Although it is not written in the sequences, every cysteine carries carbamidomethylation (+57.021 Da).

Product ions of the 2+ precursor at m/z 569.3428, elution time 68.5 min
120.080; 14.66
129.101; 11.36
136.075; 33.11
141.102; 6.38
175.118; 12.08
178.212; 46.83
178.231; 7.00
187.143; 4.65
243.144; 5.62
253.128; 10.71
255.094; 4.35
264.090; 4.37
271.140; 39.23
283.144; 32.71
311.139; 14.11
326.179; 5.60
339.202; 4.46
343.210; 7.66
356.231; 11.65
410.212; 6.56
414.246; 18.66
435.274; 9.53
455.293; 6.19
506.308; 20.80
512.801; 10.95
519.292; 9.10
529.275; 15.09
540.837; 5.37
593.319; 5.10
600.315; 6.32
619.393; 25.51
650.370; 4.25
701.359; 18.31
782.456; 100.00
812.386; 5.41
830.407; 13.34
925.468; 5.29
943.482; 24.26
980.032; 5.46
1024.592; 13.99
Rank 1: LK(+114.04)YLAFLR - very strong, 99%
Molecular formula: C55H88N14O12; Precursor mass error: +0.4 ppm; Matched intensity: 45%; Bond coverage: 6 of 7; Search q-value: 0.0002; Protein's organism: Homo sapiens; Observed mass: 1136.671 Da
What each peak is: imm(F) 120.080; imm(Y) 136.075; y1+ 175.118; b2-NH3+ 339.202; b5-H2O++ 343.210; b2+ 356.231; y3+ 435.274; y4+ 506.308; y7++ 512.801; b3+ 519.292; y5+ 619.393; y6+ 782.456; y7+ 1024.592

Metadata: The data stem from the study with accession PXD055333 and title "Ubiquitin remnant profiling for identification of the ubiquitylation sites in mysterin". Biological source: Homo sapiens. Recorded for this sample: strain: HEK293T; material: cells; genotype: mysterin RING finger and RZ finger mutant (H4014N/H4509A) overexpression; extract: K-ε-GG ubiquitin remnant peptide enrichment. Proteolysis was carried out with trypsin. Note that the data were acquired on Orbitrap Fusion Lumos with HCD fragmentation.